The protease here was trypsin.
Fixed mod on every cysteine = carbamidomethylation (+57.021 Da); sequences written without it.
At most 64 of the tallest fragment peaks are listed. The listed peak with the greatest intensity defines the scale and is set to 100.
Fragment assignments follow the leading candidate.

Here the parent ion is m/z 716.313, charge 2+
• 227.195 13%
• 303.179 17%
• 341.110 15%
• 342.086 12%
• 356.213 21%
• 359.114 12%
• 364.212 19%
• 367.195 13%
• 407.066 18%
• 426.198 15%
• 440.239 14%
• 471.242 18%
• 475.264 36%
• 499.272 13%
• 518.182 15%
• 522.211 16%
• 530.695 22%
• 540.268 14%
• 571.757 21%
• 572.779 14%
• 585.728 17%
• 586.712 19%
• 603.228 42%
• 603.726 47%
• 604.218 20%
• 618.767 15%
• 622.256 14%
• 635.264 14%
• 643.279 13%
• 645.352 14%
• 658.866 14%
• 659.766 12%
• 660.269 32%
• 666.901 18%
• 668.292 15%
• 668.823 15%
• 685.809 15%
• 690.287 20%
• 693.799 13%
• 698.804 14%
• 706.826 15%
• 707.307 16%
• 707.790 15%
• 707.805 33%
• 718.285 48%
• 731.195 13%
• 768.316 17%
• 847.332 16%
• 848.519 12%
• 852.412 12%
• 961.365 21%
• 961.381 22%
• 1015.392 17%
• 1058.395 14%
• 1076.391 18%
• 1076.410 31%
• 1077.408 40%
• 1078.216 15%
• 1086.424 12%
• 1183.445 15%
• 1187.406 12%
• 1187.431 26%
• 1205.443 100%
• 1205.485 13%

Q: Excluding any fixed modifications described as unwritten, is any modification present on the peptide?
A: Yes. Mods: phosphorylation on Y7.

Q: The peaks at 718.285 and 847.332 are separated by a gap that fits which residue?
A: Peak-to-peak difference 129.047; matches glutamate (E), residue mass 129.043.

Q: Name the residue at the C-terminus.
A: Glutamine, i.e. Q.

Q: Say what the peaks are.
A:
- y(2), 303.179
- y(4), 475.264
- y(5), 718.285
- y(6), 847.332
- y(7), 961.381
- y(8), 1076.410
- y(9), 1205.443
- y(9)++, 603.228
- y(10)++, 659.766
- b(3), 356.213
- b(4), 471.242
- b(8), 1058.395
- b(10)++, 643.279
- y(9)-H2O, 1187.431
- parent-H2O++, 707.307
- parent-NH3++, 707.805
- y(9)++ isotope, 603.726
- y(8) isotope, 1077.408

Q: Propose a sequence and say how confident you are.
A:
1. LIEDNEY(ph)TARQ (99%)

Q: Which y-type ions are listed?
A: y2, y4, y5, y6, y7, y8, y9 and y10.

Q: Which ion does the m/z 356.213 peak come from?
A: m/z 356.213 = b(3); the first 3 residues (LIE), charge 1+.

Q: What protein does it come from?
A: Tyrosine-protein kinase Yes (YES1, P07947), residues 420 to 430 (shared; other genes: 2).

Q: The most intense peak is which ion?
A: The ion y(9) accounts for m/z 1205.443: the last 9 residues (EDNEYTARQ), charge 1+.